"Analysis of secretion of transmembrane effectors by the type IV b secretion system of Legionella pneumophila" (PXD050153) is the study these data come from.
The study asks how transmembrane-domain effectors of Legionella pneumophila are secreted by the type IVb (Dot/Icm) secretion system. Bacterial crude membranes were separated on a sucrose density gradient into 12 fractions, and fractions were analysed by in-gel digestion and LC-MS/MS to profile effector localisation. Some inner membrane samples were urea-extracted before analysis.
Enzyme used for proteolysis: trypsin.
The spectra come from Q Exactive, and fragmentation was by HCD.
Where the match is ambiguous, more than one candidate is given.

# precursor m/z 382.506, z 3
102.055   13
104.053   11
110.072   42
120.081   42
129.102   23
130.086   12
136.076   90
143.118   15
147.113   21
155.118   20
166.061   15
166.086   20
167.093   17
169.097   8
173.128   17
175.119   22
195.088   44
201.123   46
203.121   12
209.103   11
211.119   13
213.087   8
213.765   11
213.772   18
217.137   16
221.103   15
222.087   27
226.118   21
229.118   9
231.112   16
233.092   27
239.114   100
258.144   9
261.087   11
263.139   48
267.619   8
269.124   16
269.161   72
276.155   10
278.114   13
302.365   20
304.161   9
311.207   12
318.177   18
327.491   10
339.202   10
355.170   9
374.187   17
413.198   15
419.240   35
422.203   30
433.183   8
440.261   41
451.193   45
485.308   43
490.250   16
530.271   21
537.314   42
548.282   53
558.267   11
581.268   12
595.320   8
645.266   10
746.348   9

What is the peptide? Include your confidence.
THPDM[+15.9949]ERPF
Certainty: very high

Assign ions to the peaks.
Imm-E at 102.055; Imm-M at 104.053; Imm-H at 110.072; Imm-F at 120.081; y1 at 166.086; a2 at 211.119; b2-H2O at 221.103; b2 at 239.114; y2 at 263.139; y3 at 419.240; b4-H2O at 433.183; b4 at 451.193; y4-H2O at 530.271; y4 at 548.282; int(PDM[+15.9949]ER) at 645.266; y6-CH4SO at 746.348

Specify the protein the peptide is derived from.
Amino acid permease (O6C86_11320, A0AAP3HE55), residues 394 to 402; it is shared, with other genes numbering 5.

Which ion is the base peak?
The peak at m/z 239.114 is b2: the first 2 residues (TH), charge 1+.